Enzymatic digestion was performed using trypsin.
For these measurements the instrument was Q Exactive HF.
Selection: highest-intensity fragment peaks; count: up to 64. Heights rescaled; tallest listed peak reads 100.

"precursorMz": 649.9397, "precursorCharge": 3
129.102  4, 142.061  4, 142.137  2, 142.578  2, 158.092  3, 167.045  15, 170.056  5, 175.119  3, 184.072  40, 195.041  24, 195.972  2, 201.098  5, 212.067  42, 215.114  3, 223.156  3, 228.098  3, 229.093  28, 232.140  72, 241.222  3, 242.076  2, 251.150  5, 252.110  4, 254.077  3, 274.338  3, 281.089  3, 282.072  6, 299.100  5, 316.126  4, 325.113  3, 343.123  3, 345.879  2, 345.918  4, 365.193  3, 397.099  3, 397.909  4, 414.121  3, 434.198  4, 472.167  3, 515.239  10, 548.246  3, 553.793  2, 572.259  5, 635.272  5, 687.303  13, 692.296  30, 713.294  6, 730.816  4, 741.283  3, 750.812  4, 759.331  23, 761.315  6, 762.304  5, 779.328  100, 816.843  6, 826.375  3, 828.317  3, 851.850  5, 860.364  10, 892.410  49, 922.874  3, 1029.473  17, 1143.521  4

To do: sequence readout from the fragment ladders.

A precursor at m/z 649.9397 with charge 3+ means a neutral mass of 1946.797 Da.

y series (read from the C-terminus; start 19.018, water plus a proton):
y1 175.119: +156.101 = R
y2 232.140: +57.021 = G
y4 434.198: +202.058 = a gap that may be A + M, or C + V, or D + S (this step gives no order)
y5 548.246: +114.048 = N
y6 635.272: +87.026 = S
y7 692.296: +57.024 = G
y8 779.328: +87.032 = S
y9 892.410: +113.082 = L/I
y10 1029.473: +137.063 = H
y11 1143.521: +114.048 = N
Beyond the last y ion, up to the whole peptide (MH+): 804.28 = an unread stretch

The b ladder begins at 1.007 (a proton) and is read from the N-terminus:
b2 229.093: +228.086 = a gap that may be M + P, or N + N (this step gives no order)
b3 316.126: +87.033 = S

Across the two ladders, b 316.126 to the complement of y 1143.521: 489.16 = an unread stretch

These steps get as far as (228.086 Da)S(489.16 Da)NHLSGSN(202.058 Da)GR, leaving the gaps open. Leu and Ile weigh the same, so both are written L.

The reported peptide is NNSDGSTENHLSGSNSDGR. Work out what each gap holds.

NN weighs 228.086, for the gap of 228.086.
DGSTE weighs 489.171, for the gap of 489.16.
SD weighs 202.059, for the gap of 202.058.
The whole peptide comes to 1946.795 Da, against 1946.797 measured.

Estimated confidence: almost certain, 99%
Ion assignments: y1-NH3 = 158.092, y1 = 175.119, a2 = 201.098, b2-NH3 = 212.067, y2-NH3 = 215.114, HL-CO internal = 223.156, b2 = 229.093, y2 = 232.140, HL internal = 251.150, NH internal = 252.110, b3-NH3 = 299.100, b3 = 316.126, NHL internal = 365.193, b4-NH3 = 414.121, y4 = 434.198, y10++ = 515.239, y5 = 548.246, y11++ = 572.259, y6 = 635.272, y13++ = 687.303, y7 = 692.296, y14++ = 730.816, y15-NH3++ = 750.812, y15++ = 759.331, y8-H2O = 761.315, y8-NH3 = 762.304, y8 = 779.328, y16++ = 816.843, y17-NH3++ = 851.850, y17++ = 860.364, y9 = 892.410, y10 = 1029.473, y11 = 1143.521